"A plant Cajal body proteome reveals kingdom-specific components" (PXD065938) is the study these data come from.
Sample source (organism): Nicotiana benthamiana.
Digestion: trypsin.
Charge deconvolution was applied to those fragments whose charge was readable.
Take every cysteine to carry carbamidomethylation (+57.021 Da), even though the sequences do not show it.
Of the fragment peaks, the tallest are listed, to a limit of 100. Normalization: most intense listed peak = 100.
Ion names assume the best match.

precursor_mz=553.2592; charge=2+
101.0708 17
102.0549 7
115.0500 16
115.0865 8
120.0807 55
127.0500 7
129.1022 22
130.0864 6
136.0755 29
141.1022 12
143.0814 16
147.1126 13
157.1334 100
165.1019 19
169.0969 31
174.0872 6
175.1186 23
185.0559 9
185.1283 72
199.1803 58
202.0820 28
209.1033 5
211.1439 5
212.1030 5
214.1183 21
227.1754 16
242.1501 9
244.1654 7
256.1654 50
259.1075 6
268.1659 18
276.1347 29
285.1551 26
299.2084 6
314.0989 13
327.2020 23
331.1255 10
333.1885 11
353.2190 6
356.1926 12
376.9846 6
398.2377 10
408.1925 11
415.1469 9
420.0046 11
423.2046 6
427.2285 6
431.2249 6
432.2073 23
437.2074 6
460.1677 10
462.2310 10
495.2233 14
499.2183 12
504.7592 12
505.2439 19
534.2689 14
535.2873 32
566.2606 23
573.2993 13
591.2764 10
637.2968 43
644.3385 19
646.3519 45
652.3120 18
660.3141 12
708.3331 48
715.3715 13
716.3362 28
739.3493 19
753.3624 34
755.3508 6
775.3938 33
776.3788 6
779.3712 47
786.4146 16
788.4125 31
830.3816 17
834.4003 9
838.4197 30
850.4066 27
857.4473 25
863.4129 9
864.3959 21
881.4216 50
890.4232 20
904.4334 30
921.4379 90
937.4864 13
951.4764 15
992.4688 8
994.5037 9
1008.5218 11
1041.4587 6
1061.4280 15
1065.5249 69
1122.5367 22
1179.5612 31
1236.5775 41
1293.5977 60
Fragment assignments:
* 175.1186 = y1
* 333.1885 = y3
* 462.2310 = y4
* 646.3519 = y6
* 775.3938 = y7
* 904.4334 = y8
* 202.0820 = b2
* 331.1255 = b3
* 460.1677 = b4
* 185.0559 = b2-NH3
* 314.0989 = b3-NH3
* 174.0872 = a2
* 102.0549 = E immonium
Peptide: SNEEIAEASR [0.90]
PTMs: none
Chemical formula: C43H72N14O20
Precursor error: -0.8 ppm
Matched intensity: 11%
Backbone bonds with an ion: 6 of 9
Precursor neutral mass: 1104.504 Da
Order not shown by the fragments: S1-N2, I5-A6, A8-S9